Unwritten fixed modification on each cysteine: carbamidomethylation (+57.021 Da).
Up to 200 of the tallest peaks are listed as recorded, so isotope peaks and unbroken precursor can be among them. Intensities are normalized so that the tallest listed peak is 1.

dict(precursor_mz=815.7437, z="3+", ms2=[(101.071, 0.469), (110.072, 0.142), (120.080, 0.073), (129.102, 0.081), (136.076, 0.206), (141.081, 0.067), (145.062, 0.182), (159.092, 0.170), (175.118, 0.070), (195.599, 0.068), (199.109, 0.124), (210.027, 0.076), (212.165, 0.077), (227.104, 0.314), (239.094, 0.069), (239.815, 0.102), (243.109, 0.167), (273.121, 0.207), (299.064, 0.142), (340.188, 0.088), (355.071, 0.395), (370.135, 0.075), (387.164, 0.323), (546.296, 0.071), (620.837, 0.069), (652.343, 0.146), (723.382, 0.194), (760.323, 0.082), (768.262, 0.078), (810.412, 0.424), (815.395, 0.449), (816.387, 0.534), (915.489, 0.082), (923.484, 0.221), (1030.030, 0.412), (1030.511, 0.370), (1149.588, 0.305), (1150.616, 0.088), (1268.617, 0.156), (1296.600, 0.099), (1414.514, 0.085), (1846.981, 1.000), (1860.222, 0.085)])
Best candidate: SGQNPDPIRYPAPELSAYNSLR, 90%
Modified residues: none | Chemical formula: C107H165N31O35 | Monoisotopic mass: 2444.2084 Da | Precursor error: +0.3 ppm | Bonds covered: 10 of 21 | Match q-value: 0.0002 | Order not shown by the fragments: S1-G2, P5-D6, P7-A12, P13-E14, Y18-L21
Peak identities:
m/z 101.071: Q immonium
m/z 136.076: Y immonium
m/z 145.062: b2
m/z 175.118: y1
m/z 199.109: internal PE-CO
m/z 227.104: internal PE
m/z 243.109: internal QN
m/z 273.121: b3
m/z 340.188: internal PEL
m/z 370.135: b4-NH3
m/z 387.164: b4
m/z 652.343: y5
m/z 723.382: y6
m/z 810.412: y7
m/z 915.489: y16-NH3^2+
m/z 923.484: y8
m/z 1030.030: y18^2+
m/z 1149.588: y10
m/z 1846.981: y16

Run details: Digestion of the proteins employed trypsin. Mass spectrometer: Orbitrap Fusion. Processing: isotope clusters collapsed and converted to charge 1; other peaks left as measured.